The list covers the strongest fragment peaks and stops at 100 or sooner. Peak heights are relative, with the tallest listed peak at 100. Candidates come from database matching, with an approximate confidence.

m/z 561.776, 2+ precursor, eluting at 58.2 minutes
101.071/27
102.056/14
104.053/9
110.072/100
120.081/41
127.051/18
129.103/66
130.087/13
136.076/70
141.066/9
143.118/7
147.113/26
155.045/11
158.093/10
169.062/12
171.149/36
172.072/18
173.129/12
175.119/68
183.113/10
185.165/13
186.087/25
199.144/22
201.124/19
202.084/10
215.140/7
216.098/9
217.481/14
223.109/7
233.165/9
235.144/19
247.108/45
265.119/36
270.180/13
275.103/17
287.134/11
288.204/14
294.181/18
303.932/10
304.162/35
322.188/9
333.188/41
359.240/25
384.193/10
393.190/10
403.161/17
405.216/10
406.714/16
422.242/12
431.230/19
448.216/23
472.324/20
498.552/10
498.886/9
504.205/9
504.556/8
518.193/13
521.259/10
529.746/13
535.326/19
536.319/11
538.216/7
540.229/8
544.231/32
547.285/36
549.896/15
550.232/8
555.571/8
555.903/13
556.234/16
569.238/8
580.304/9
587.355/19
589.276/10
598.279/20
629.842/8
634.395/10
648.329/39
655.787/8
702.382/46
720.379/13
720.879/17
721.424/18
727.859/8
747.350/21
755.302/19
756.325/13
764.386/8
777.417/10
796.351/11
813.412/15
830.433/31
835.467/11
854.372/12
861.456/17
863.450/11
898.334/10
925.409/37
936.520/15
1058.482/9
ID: EYQDDLALR
Confidence: near certain, 99%
Other contenders: none close
PTMs: none | Molecular formula: C48H75N13O18 | Calculated monoisotopic mass: 1121.5353 Da | Protein: RanBP-type and C3HC4-type zinc finger-containing protein 1 (Rbck1, Q9WUB0) | Protein's organism: Mus musculus | Residues the ladder does not order: E1-Y2
Explained peaks: 136.076 [immonium Y], 175.119 [y_1+], 702.382 [y_6+], 265.119 [a_2+], 830.433 [y_7+], 101.071 [immonium Q], 359.240 [y_3+], 472.324 [y_4+], 587.355 [y_5+], 294.181 [y_5++], 403.161 [b_3-H2O+], 275.103 [b_2-H2O+], 406.714 [y_7-H2O++], 813.412 [y_7-NH3+], 102.056 [a_1+], 288.204 [y_2+], 518.193 [b_4-H2O+], 158.093 [y_1-NH3+]
Likely co-fragmented peptide: ANTNSVIQFK/2 at m/z 561.30, with 147.113 [y_1+], 186.087 [b_2+], 287.134 [b_3+], 422.242 [y_3+], 535.326 [y_4+], 634.395 [y_5+], 721.424 [y_6+], 835.467 [y_7+], 936.520 [y_8+]

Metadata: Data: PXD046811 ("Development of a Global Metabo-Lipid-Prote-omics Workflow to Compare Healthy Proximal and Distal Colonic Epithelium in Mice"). The sample was sourced from Mus musculus. The sample: genotype: wild type; health: healthy. The proteins were cleaved with trypsin. Instrument: Q Exactive HF-X, HCD.